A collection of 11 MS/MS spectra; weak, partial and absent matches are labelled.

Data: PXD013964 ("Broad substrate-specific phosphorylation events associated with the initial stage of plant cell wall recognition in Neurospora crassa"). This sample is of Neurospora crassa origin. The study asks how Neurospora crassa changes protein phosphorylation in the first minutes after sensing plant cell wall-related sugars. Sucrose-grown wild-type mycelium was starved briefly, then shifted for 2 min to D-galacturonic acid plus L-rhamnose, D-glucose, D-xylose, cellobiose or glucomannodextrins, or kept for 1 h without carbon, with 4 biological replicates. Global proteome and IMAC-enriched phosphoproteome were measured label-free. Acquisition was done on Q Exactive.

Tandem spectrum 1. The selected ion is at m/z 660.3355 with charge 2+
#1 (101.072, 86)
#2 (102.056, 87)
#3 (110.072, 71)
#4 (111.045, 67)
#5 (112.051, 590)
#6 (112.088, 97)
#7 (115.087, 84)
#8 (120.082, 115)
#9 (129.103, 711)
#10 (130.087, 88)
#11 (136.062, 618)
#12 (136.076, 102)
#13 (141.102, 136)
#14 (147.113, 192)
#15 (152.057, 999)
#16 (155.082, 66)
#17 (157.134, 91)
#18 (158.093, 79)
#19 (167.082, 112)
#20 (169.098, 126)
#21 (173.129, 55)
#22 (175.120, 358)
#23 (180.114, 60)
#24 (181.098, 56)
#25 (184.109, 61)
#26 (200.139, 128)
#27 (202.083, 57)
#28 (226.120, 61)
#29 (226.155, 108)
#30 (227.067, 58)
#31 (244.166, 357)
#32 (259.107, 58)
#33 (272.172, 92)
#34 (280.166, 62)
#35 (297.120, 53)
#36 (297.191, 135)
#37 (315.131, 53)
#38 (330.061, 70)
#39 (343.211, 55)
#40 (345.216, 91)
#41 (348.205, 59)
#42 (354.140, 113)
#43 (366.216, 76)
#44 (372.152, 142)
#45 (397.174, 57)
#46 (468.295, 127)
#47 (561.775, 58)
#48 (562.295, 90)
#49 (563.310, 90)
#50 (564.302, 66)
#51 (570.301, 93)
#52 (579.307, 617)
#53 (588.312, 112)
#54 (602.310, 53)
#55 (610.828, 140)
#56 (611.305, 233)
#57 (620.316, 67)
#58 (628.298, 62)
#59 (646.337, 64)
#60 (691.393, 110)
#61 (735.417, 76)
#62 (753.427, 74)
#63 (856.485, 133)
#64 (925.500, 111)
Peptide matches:
- PAKS[Phospho]PITAETPK: 99%
Modifications: phosphorylation on S4; Precursor mass error: +2.3 ppm
Fragment annotation: 102.056 is immonium E | 129.103 is y(1)-H2O+ | 130.087 is y(1)-NH3+ | 141.102 is a(2)+ | 147.113 is y(1)+ | 169.098 is b(2)+ | 226.155 is y(2)-H2O+ | 244.166 is y(2)+ | 280.166 is b(3)-NH3+ | 297.191 is b(3)+ | 345.216 is y(3)+ | 366.216 is b(4)-H3PO4+ | 646.337 is y(6)+ | 856.485 is y(8)+ | 925.500 is y(9)-H3PO4+

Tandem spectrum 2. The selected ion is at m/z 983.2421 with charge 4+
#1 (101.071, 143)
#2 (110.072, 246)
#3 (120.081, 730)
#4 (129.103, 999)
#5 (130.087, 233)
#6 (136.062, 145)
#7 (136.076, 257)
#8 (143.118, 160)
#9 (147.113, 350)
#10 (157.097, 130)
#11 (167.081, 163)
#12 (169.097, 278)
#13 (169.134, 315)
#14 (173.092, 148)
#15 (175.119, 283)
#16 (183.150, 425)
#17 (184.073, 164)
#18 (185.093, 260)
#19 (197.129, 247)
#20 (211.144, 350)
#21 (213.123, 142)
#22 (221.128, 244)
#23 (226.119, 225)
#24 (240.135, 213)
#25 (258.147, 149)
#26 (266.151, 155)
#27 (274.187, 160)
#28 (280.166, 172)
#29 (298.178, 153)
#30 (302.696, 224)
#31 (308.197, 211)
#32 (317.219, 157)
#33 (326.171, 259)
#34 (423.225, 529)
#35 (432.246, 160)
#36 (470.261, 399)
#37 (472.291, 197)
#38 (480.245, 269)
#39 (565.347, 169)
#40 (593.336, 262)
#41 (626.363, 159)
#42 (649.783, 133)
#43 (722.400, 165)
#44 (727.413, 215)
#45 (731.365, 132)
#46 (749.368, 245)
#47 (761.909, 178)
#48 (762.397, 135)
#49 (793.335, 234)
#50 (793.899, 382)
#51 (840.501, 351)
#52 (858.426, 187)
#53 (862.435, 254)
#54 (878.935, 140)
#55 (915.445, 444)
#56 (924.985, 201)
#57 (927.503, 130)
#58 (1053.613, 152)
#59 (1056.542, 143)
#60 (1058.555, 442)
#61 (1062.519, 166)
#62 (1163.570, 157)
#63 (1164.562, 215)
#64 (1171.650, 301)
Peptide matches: no reliable match

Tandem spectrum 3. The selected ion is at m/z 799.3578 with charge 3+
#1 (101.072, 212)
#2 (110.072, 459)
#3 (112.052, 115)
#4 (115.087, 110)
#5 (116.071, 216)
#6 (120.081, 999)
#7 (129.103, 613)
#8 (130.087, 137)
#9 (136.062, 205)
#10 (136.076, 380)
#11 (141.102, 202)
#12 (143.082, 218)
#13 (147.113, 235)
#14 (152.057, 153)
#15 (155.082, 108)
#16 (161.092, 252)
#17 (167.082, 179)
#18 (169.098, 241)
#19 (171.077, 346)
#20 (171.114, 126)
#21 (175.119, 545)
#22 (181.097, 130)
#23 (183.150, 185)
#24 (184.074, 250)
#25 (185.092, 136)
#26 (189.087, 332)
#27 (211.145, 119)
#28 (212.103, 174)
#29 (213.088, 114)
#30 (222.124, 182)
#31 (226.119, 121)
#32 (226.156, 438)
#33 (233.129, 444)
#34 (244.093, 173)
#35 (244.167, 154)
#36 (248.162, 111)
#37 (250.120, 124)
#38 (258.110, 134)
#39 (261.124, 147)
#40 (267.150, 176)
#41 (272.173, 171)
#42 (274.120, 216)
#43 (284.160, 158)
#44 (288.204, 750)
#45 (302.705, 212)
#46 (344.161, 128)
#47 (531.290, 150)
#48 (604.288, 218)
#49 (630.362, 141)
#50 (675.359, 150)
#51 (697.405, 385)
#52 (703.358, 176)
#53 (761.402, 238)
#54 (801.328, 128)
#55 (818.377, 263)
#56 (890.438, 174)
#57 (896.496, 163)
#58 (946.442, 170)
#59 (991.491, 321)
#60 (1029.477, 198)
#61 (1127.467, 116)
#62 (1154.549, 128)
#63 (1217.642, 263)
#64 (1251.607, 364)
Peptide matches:
- RSYS[Phospho]QVDQTPYTEMVQDLR: 65%
- RS[Phospho]YSQVDQTPYTEMVQDLR: 35%
These differ only in where the modification sits.
Fragment annotation for the leading candidate: 101.072 is immonium Q | 136.076 is immonium Y | 175.119 is y(1)+ | 288.204 is y(2)+ | 531.290 is y(4)+ | 604.288 is b(5)-H3PO4+ | 630.362 is y(5)+ | 703.358 is b(6)-H3PO4+ | 761.402 is y(6)+ | 801.328 is b(6)+ | 818.377 is b(7)-H3PO4+ | 890.438 is y(7)+ | 946.442 is b(8)-H3PO4+ | 991.491 is y(8)+ | 1127.467 is b(9)-H2O+ | 1154.549 is y(9)+ | 1251.607 is y(10)+

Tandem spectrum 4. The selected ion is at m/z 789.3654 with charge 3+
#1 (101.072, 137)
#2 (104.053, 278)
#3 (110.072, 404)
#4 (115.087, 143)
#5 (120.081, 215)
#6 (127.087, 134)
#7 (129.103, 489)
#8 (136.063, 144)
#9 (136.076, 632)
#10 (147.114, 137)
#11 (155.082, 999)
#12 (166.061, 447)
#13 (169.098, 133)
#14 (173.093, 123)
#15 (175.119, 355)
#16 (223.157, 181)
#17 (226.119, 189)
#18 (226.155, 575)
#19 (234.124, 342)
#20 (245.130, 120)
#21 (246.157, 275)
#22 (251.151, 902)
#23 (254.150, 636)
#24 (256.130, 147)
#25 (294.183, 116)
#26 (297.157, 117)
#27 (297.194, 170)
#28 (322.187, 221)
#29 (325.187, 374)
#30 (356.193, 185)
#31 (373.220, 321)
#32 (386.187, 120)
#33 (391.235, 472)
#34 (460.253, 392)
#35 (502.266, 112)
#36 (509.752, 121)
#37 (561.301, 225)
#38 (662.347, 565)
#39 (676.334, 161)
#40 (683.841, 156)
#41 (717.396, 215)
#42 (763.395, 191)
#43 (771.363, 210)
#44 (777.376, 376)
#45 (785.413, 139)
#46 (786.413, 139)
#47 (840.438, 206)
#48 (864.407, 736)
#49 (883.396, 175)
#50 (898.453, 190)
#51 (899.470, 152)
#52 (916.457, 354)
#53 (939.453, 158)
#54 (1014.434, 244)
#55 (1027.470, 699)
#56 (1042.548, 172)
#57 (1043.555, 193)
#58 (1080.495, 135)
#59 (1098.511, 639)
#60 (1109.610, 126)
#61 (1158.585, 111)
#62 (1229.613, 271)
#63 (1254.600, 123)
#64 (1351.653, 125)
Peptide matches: no confident match

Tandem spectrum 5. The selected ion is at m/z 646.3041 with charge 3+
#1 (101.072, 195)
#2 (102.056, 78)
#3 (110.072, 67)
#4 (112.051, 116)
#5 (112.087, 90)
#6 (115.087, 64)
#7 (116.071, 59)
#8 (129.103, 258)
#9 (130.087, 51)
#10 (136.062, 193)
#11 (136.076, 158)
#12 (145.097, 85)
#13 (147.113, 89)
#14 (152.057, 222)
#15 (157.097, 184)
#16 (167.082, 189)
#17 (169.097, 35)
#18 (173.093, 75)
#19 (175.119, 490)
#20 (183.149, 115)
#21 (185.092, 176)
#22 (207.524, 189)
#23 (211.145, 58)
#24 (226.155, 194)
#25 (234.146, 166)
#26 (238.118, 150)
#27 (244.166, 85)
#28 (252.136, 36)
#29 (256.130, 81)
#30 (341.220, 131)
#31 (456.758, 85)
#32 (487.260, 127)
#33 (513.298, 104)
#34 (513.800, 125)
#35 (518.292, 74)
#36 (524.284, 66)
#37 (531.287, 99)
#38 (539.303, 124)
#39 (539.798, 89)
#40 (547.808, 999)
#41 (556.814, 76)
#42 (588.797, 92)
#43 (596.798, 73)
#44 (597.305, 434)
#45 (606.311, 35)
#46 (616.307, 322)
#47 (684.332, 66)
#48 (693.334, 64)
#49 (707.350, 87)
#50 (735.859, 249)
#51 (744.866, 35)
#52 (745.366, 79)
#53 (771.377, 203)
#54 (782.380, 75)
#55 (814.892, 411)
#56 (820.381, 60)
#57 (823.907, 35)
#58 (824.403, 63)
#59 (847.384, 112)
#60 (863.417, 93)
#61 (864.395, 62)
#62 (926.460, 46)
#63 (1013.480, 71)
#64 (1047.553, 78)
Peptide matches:
- IPSAGGYPSRAPS[Phospho]PAASDR: 95%
Modifications: phosphorylation on S13; Precursor mass error: +3.3 ppm
Fragment annotation: 112.087 is immonium R-NH3 | 136.076 is immonium Y | 175.119 is y(1)+ | 183.149 is a(2)+ | 211.145 is b(2)+ | 238.118 is int. PSA-H2O | 256.130 is int. PSA | 597.305 is y(12)-H3PO4++ | 616.307 is y(6)+ | 707.350 is y(14)-H3PO4++ | 735.859 is y(15)-H3PO4++ | 745.366 is b(15)++ | 771.377 is y(16)-H3PO4++ | 782.380 is y(8)-H3PO4+ | 814.892 is y(17)-H3PO4++ | 820.381 is y(16)++ | 824.403 is b(17)++ | 863.417 is y(18)-H3PO4++

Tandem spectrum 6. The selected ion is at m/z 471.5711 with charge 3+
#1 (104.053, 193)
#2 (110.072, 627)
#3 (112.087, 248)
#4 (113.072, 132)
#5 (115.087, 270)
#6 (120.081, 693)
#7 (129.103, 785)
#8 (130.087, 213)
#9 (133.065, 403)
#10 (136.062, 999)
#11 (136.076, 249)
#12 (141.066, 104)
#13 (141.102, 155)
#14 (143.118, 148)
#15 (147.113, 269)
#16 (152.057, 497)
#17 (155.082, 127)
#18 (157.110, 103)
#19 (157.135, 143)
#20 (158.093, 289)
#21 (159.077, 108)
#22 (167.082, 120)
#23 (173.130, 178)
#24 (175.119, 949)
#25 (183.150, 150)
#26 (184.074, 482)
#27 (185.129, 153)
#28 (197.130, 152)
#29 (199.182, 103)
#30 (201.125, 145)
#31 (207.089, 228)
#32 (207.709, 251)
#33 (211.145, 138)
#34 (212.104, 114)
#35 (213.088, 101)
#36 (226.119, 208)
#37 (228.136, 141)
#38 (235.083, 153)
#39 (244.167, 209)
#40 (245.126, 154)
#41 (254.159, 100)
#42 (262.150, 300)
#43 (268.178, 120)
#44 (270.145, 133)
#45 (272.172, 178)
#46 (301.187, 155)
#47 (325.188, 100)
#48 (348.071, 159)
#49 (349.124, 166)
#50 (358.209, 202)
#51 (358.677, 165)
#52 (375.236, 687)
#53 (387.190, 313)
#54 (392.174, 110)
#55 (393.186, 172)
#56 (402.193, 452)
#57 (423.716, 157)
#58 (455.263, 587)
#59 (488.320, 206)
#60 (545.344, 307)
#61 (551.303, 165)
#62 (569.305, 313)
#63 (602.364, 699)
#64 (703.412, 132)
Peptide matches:
- KRSNS[Phospho]GTGGLLSR: 55%
- KRS[Phospho]NSGTGGLLSR: 35%
- KRSNSGT[Phospho]GGLLSR: 10%
These differ only in where the modification sits.
Fragment annotation for the leading candidate: 112.087 is immonium R-NH3 | 157.110 is y(1)-H2O+ | 158.093 is y(1)-NH3+ | 175.119 is y(1)+ | 228.136 is int. GGL | 245.126 is y(2)-NH3+ | 262.150 is y(2)+ | 268.178 is b(2)-NH3+ | 358.209 is y(3)-NH3+ | 375.236 is y(3)+ | 488.320 is y(4)+ | 545.344 is y(5)+ | 602.364 is y(6)+ | 703.412 is y(7)+

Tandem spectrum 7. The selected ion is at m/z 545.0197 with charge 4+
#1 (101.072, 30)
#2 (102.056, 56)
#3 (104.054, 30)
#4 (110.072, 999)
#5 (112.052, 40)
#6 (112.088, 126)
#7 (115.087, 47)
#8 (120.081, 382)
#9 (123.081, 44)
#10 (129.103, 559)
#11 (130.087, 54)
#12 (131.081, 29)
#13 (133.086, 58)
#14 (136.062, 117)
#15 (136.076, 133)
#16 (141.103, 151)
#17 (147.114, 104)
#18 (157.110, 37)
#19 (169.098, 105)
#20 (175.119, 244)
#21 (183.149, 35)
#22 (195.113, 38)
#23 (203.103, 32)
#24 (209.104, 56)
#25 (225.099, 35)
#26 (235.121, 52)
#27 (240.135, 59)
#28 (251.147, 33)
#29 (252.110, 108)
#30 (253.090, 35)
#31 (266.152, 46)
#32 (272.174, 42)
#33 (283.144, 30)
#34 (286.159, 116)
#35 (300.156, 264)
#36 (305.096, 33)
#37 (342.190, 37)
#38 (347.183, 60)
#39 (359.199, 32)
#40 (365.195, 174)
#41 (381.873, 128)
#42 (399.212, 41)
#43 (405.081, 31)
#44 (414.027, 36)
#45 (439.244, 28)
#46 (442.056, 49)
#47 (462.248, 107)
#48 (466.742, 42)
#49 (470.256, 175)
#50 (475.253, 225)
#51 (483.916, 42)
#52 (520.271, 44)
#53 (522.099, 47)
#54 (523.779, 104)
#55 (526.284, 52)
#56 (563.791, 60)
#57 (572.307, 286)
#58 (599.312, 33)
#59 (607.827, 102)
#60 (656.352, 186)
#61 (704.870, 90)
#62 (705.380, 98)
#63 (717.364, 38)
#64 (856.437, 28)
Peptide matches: unknown

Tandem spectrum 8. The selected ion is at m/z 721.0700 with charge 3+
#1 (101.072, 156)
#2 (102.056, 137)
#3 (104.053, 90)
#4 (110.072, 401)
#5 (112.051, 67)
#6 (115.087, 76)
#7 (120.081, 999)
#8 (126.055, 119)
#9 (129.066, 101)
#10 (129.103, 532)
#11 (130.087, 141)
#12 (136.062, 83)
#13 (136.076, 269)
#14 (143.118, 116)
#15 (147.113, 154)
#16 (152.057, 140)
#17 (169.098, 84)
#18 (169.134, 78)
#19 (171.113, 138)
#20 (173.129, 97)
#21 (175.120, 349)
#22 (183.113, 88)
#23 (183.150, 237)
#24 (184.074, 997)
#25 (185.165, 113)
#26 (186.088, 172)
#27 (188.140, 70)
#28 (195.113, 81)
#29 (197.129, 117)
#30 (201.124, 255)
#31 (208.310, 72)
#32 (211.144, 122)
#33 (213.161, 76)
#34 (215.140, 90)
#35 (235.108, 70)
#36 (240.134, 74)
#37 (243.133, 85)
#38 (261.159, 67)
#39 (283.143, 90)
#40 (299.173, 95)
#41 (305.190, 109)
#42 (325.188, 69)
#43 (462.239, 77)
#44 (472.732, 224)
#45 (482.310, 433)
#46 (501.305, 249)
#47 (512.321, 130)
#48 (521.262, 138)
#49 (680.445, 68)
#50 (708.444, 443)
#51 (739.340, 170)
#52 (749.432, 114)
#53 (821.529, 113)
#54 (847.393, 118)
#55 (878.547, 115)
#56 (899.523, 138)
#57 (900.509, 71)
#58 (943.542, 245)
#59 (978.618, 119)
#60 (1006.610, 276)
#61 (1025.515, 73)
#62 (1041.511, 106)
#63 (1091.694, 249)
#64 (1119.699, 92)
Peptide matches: none found

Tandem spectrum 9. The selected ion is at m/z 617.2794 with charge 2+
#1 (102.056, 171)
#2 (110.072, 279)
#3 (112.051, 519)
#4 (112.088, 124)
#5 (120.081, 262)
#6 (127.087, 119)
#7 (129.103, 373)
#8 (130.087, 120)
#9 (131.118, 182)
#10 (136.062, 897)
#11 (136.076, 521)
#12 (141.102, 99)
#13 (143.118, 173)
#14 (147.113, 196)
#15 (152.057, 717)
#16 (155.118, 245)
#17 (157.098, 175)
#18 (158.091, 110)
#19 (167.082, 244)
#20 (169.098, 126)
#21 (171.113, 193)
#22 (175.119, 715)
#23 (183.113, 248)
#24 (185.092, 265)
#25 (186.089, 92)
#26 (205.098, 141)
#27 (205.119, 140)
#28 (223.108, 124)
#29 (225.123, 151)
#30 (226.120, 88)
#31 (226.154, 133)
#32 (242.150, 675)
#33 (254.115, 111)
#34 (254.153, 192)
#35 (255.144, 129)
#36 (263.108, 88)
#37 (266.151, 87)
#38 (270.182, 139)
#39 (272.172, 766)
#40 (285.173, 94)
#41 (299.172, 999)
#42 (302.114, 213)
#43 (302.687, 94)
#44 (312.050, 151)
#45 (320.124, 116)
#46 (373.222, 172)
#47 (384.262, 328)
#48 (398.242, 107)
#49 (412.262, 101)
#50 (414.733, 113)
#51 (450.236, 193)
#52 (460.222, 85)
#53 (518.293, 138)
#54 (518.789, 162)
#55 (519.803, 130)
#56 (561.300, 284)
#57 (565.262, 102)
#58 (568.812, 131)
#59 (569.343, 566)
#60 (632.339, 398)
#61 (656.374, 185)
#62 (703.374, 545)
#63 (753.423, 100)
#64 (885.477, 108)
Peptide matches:
- YSS[Phospho]IAAGSLER: 65%
- YS[Phospho]SIAAGSLER: 30%
These differ only in where the modification sits.
Fragment annotation for the leading candidate: 102.056 is immonium E | 112.088 is immonium R-NH3 | 136.076 is immonium Y | 158.091 is y(1)-NH3+ | 175.119 is y(1)+ | 223.108 is a(2)+ | 320.124 is b(3)-H3PO4+ | 561.300 is y(5)+ | 632.339 is y(6)+ | 703.374 is y(7)+ | 885.477 is y(9)-H3PO4+

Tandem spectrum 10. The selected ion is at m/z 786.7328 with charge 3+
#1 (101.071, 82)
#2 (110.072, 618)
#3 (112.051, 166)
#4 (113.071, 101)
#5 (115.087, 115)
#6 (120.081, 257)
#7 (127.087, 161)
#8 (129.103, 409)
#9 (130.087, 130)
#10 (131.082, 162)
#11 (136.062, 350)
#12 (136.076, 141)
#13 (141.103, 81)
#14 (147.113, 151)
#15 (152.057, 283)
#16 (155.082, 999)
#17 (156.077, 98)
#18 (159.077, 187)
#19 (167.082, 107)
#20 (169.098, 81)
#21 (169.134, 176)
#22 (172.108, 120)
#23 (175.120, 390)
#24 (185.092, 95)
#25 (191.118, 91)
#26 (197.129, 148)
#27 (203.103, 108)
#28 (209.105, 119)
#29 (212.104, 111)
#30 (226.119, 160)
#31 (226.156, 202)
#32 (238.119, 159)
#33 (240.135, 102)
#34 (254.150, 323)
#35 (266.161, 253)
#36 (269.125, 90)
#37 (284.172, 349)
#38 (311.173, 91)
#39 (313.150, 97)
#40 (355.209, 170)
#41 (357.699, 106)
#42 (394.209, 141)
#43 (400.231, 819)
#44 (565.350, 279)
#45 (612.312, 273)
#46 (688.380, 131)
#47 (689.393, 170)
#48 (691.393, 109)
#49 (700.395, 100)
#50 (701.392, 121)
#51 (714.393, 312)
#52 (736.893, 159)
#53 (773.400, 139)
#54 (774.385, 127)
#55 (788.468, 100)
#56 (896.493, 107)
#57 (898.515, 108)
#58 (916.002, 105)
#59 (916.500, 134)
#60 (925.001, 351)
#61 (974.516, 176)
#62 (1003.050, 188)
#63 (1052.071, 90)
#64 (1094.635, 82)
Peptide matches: no peptide assigned

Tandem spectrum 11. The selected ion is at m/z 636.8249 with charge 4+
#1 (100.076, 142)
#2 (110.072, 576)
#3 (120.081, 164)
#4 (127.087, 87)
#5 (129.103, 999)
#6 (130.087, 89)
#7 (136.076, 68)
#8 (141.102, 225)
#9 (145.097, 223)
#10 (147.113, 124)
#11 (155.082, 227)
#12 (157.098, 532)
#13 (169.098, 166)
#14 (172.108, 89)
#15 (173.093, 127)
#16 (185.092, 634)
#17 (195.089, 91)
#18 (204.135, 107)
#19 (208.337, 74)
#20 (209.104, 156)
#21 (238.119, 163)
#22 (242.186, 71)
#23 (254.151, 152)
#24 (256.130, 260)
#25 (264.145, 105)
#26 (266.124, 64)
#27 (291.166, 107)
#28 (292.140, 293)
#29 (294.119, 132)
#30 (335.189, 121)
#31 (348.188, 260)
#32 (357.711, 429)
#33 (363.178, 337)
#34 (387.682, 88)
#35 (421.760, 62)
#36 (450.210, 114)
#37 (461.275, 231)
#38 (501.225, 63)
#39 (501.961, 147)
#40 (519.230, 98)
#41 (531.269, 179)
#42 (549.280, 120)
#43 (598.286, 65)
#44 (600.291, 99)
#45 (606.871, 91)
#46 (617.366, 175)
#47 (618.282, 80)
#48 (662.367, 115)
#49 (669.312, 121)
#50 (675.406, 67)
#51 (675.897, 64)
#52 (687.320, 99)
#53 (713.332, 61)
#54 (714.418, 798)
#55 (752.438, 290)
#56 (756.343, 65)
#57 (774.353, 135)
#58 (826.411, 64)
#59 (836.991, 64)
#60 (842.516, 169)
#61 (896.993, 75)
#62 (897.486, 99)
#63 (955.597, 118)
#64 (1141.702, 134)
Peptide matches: no confident match